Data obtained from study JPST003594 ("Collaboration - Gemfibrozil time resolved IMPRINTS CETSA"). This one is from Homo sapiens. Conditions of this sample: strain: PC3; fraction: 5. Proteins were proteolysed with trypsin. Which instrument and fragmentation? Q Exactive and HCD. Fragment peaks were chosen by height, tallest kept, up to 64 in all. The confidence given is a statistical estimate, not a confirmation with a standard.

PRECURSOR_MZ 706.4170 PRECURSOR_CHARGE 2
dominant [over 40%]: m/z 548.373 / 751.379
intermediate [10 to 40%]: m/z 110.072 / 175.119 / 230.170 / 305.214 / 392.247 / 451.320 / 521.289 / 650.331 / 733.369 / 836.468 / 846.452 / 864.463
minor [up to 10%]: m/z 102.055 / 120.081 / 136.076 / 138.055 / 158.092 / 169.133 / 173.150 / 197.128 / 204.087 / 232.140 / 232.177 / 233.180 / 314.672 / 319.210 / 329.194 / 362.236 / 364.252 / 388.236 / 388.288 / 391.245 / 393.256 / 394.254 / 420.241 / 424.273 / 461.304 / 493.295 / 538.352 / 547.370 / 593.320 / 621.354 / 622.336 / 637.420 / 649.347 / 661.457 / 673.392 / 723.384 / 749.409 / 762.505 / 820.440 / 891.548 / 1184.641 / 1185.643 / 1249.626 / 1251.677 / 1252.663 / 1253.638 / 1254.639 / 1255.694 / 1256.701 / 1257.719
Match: [TMTpro]-SEETLPK[TMTpro]
Certainty: 0.99
Elemental formula: C50[13C]14H108N10[15N]4O20; Error: -1.5 ppm; Bonds covered: 6 of 6; Taxon: Homo sapiens; Measured neutral mass: 1410.819 Da
Fragment ions:
imm E: 102.055
tag ion: 305.214
a1: 364.252
b1: 392.247
y1: 451.320
a2: 493.295
b2: 521.289
y2: 548.373
a3: 622.336
b3: 650.331
y3: 661.457
a4: 723.384
b4-H2O: 733.369
b4: 751.379
y4: 762.505
a5: 836.468
b5-H2O: 846.452
b5: 864.463
y5: 891.548